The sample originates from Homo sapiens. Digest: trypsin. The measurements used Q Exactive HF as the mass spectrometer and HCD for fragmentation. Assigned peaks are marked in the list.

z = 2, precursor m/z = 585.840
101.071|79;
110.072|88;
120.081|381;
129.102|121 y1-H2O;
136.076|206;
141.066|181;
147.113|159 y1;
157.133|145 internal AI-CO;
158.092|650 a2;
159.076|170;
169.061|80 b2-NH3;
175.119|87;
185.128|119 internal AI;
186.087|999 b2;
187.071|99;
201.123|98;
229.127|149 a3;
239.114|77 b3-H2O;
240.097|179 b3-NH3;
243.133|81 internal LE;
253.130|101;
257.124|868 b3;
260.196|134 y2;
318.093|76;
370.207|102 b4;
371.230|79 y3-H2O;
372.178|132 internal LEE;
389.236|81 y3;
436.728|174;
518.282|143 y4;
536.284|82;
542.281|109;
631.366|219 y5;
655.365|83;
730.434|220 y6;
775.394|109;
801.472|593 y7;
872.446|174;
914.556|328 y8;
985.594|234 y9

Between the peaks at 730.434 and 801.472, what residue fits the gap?
The gap is 71.038, which matches alanine (A), residue mass 71.037.

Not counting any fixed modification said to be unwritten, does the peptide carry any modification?
Modifications to report: none.

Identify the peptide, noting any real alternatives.
1) NAAIAVLEELK - firm

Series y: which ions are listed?
y1, y2, y3, y4, y5, y6, y7, y8 and y9.

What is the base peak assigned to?
The ion observed at m/z 186.087 is b2. It represents the first 2 residues (NA), charge 1+.

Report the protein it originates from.
Double-stranded RNA-binding protein Staufen homolog 1 (STAU1, O95793), residues 240 to 250.

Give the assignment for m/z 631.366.
m/z: 631.366 | Ion: y5 | Description: the last 5 residues (LEELK), charge 1+